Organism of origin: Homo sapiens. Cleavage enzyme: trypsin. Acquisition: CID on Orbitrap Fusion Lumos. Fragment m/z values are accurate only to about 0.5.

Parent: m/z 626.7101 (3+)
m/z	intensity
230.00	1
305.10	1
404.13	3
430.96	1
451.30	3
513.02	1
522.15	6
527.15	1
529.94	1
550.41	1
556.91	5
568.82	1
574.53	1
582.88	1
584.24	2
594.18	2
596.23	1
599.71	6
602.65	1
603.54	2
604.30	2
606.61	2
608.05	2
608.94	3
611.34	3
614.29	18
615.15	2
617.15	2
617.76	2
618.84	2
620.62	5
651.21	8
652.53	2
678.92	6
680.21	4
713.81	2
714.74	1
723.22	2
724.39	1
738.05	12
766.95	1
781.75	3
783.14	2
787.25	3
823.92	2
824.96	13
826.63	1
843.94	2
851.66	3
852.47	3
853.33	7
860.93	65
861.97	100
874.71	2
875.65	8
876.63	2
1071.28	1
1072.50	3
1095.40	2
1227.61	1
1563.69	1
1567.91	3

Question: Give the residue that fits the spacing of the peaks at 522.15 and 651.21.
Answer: Spacing 129.06 -> glutamate (E), residue mass 129.04.

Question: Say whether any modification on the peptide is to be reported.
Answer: Yep: a TMTpro tag on the N-terminus, a TMTpro tag on K4 and a TMTpro tag on K8.

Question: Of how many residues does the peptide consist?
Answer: Length: 8 residues.

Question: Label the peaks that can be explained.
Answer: y1 451.30, y2 522.15, y3 651.21, y5(2+) 599.71, y7(2+) 738.05, b1 404.13, b3 680.21, b4(2+) 556.91, b5 1227.61, b5(2+) 614.29, b6(2+) 678.92, precursor-H2O(3+) 620.62

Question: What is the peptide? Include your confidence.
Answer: [TMTpro]-VFEK[TMTpro]DEAK[TMTpro] 0.99

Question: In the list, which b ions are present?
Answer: b1, b3, b4, b5 and b6.

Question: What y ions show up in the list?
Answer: y1, y2, y3, y5 and y7.